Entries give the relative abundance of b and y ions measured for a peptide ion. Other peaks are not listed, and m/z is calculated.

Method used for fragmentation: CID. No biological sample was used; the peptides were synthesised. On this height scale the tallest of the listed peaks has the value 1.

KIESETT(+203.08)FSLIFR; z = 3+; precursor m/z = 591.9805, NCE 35
435.271 1.00 "y3"
635.388 0.45 "y5"
548.355 0.33 "y4"
726.877 0.33 "b11^2+"
322.187 0.30 "y2"
670.335 0.27 "b10^2+"
570.277 0.26 "b8^2+"
766.878 0.25 "y11^2+"
391.732 0.24 "y6^2+"
186.118 0.21 "b3^2+"
782.456 0.21 "y6"
992.478 0.12 "b7"
613.793 0.09 "b9^2+"
496.743 0.08 "b7^2+"
800.411 0.07 "b12^2+"
543.795 0.05 "y7^2+"
688.351 0.04 "b6"
175.119 0.03 "y1"
318.197 0.03 "y5^2+"
1139.547 0.03 "b8"
458.261 0.02 "b4"
274.681 0.01 "y4^2+"
658.840 0.01 "y9^2+"
702.356 0.01 "y10^2+"

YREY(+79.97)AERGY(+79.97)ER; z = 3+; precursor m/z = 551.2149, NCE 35
524.716 1.00 "b7^2+"
739.263 0.19 "b10^2+"
604.213 0.16 "y4"
380.661 0.12 "y5^2+"
602.215 0.08 "y8^2+"
892.324 0.08 "b6"
674.742 0.07 "b9^2+"
666.737 0.05 "y9^2+"
320.172 0.04 "b2"
449.214 0.04 "b3"
763.281 0.04 "b5"
175.119 0.03 "y1"
304.162 0.03 "y2"
692.244 0.03 "b4"
480.700 0.02 "y7^2+"
744.787 0.01 "y10^2+"

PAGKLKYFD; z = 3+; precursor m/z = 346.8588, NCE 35
453.266 1.00 "b8^2+"
471.258 0.44 "y8^2+"
134.045 0.32 "y1"
435.740 0.12 "y7^2+"
169.097 0.08 "b2"
379.732 0.08 "b7^2+"
444.177 0.08 "y3"
572.271 0.08 "y4"
298.200 0.07 "b6^2+"
354.214 0.06 "b4"
281.113 0.05 "y2"
407.229 0.05 "y6^2+"
226.119 0.03 "b3"
234.152 0.03 "b5^2+"
595.393 0.03 "b6"
177.610 0.02 "b4^2+"
467.298 0.02 "b5"
685.356 0.02 "y5"
286.639 0.01 "y4^2+"

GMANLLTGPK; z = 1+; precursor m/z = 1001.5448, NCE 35
402.235 1.00 "y4"
515.319 0.53 "y5"
628.403 0.37 "y6"
813.483 0.28 "y8"
742.446 0.23 "y7"
301.187 0.18 "y3"
758.387 0.17 "b8"
701.365 0.16 "b7"
487.233 0.12 "b5"
600.317 0.11 "b6"
855.439 0.08 "b9"
374.149 0.03 "b4"
944.523 0.02 "y9"

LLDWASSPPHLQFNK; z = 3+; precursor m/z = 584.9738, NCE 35
763.873 1.00 "y13^2+"
613.320 0.45 "y11^2+"
706.359 0.25 "y12^2+"
577.801 0.24 "y10^2+"
490.769 0.23 "y8^2+"
227.175 0.08 "b2"
342.202 0.07 "b3"
534.285 0.07 "y9^2+"
528.282 0.06 "b4"
599.319 0.06 "b5"
820.415 0.05 "y14^2+"
686.351 0.02 "b6"
773.383 0.02 "b7"
980.531 0.02 "y8"

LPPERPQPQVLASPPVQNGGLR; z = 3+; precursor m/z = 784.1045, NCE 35
937.521 1.00 "y9"
469.264 0.61 "y9^2+"
1070.585 0.52 "y20^2+"
663.880 0.50 "b12^2+"
707.396 0.47 "b13^2+"
1024.553 0.47 "y10"
755.922 0.34 "b14^2+"
571.819 0.23 "b10^2+"
628.362 0.22 "b11^2+"
840.469 0.19 "y8"
766.931 0.18 "y15^2+"
1095.591 0.18 "y11"
1413.785 0.17 "b13"
1088.597 0.14 "b21^2+"
512.780 0.11 "y10^2+"
818.452 0.09 "b7"
420.738 0.08 "y8^2+"
1208.675 0.08 "y12"
654.375 0.07 "y13^2+"
718.404 0.06 "y14^2+"
915.505 0.06 "b8"
1326.753 0.06 "b12"
516.289 0.05 "y5"
743.416 0.05 "y7"
522.285 0.04 "b9^2+"
593.341 0.04 "b5"
604.841 0.04 "y12^2+"
644.347 0.04 "y6"
690.393 0.04 "b6"
853.983 0.04 "b16^2+"
1255.716 0.04 "b11"
258.648 0.03 "y5^2+"
437.239 0.03 "b4"
830.960 0.03 "y16^2+"
879.487 0.03 "y17^2+"
918.012 0.03 "b17^2+"
1003.545 0.03 "b19^2+"
1043.563 0.03 "b9"
1307.743 0.03 "y13"
345.224 0.02 "y3"
372.212 0.02 "y7^2+"
548.299 0.02 "y11^2+"
957.537 0.02 "y18^2+"
975.034 0.02 "b18^2+"
1032.055 0.02 "b20^2+"
1119.111 0.02 "y21^2+"
1142.632 0.02 "b10"
288.203 0.01 "y2"
409.730 0.01 "b7^2+"
804.449 0.01 "b15^2+"

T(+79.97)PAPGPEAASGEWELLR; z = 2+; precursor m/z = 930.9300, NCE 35
756.378 1.00 "y14^2+"
791.897 0.24 "y15^2+"
1511.749 0.08 "y14"
989.505 0.06 "y8"
902.473 0.05 "y7"
1060.542 0.04 "y9"
716.409 0.03 "y5"
840.423 0.03 "y16^2+"
1131.579 0.03 "y10"
1357.675 0.03 "y12"
401.287 0.02 "y3"
679.341 0.02 "y12^2+"
845.452 0.02 "y6"
530.330 0.01 "y4"
730.281 0.01 "b7"
872.355 0.01 "b9"
1460.573 0.01 "b14"

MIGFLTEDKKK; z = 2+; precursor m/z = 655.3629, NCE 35
1065.594 1.00 "y9"
748.420 0.73 "y6"
861.504 0.65 "y7"
533.301 0.58 "y9^2+"
1163.613 0.45 "b10"
589.843 0.35 "y10^2+"
403.303 0.30 "y3"
907.423 0.27 "b8"
245.132 0.25 "b2"
504.790 0.20 "y8^2+"
302.153 0.18 "b3"
449.222 0.18 "b4"
518.330 0.15 "y4"
562.306 0.15 "b5"
1008.572 0.12 "y8"
1035.518 0.12 "b9"
275.208 0.10 "y2"
374.714 0.10 "y6^2+"
431.256 0.08 "y7^2+"
582.310 0.08 "b10^2+"
663.353 0.05 "b6"
792.396 0.05 "b7"
1178.678 0.05 "y10"

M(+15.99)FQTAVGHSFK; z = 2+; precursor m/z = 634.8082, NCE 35
575.294 1.00 "y5"
846.447 1.00 "y8"
674.362 0.74 "y6"
745.399 0.61 "y7"
974.505 0.55 "y9"
423.170 0.35 "b3"
595.254 0.32 "b5"
975.435 0.32 "b9"
381.213 0.29 "y3"
561.755 0.26 "b10^2+"
888.403 0.26 "b8"
1122.504 0.26 "b10"
295.111 0.23 "b2"
518.272 0.23 "y4"
694.323 0.23 "b6"
1121.574 0.23 "y10"
524.217 0.19 "b4"
488.221 0.16 "b9^2+"
561.291 0.16 "y10^2+"
294.181 0.13 "y2"
487.756 0.13 "y9^2+"
751.344 0.10 "b7"

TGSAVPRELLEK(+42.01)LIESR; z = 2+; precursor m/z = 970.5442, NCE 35
1678.937 1.00 "b15"
787.467 0.99 "y6"
1153.621 0.85 "b11"
762.941 0.76 "y12^2+"
1142.678 0.35 "y9"
1271.721 0.28 "y10"
916.510 0.27 "y7"
891.510 0.26 "y15^2+"
1323.727 0.25 "b12"
1436.811 0.24 "b13"
1549.895 0.24 "b14"
669.368 0.22 "b7"
1029.594 0.22 "y8"
920.020 0.20 "y16^2+"
1024.579 0.19 "b10"
798.410 0.17 "b8"
617.362 0.15 "y5"
812.475 0.15 "y13^2+"
911.495 0.15 "b9"
391.194 0.12 "y3"
847.994 0.11 "y14^2+"
416.214 0.10 "b5"
504.278 0.09 "y4"
714.414 0.09 "y11^2+"
839.972 0.09 "b15^2+"
883.488 0.09 "b16^2+"
1765.969 0.09 "b16"
317.146 0.07 "b4"
662.367 0.07 "b12^2+"
775.451 0.06 "b14^2+"
1524.874 0.06 "y12"
513.267 0.03 "b6"
718.909 0.03 "b13^2+"
456.251 0.02 "b9^2+"
636.364 0.02 "y10^2+"
1623.943 0.02 "y13"
577.314 0.01 "b11^2+"
1427.822 0.01 "y11"

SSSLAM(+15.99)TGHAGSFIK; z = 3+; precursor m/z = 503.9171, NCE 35
668.340 1.00 "y13^2+"
568.282 0.60 "y11^2+"
446.225 0.29 "b5"
625.777 0.27 "b13^2+"
624.824 0.24 "y12^2+"
532.763 0.16 "y10^2+"
175.071 0.09 "b2"
375.187 0.04 "b4"
459.246 0.04 "y9^2+"
711.856 0.04 "y14^2+"
494.297 0.02 "y4"
694.308 0.02 "b7"

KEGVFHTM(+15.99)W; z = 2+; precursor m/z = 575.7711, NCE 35
473.726 1.00 "b8^2+"
698.362 0.68 "b6"
1022.440 0.55 "y8"
737.308 0.46 "y5"
893.397 0.45 "y7"
453.180 0.36 "y3"
799.410 0.27 "b7"
352.133 0.23 "y2"
561.303 0.23 "b5"
590.239 0.23 "y4"
414.235 0.21 "b4"
258.145 0.15 "b2"
946.445 0.12 "b8"
400.208 0.10 "b7^2+"
205.097 0.09 "y1"
369.157 0.05 "y5^2+"
418.692 0.05 "y6^2+"
836.376 0.05 "y6"
511.724 0.04 "y8^2+"
315.166 0.03 "b3"
349.685 0.03 "b6^2+"
447.202 0.01 "y7^2+"

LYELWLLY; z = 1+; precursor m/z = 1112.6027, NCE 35
931.529 1.00 "b7"
818.445 0.53 "b6"
705.361 0.12 "b5"
519.281 0.03 "b4"
594.329 0.03 "y4"
999.519 0.03 "y7"
406.197 0.02 "b3"
707.413 0.02 "y5"
836.455 0.01 "y6"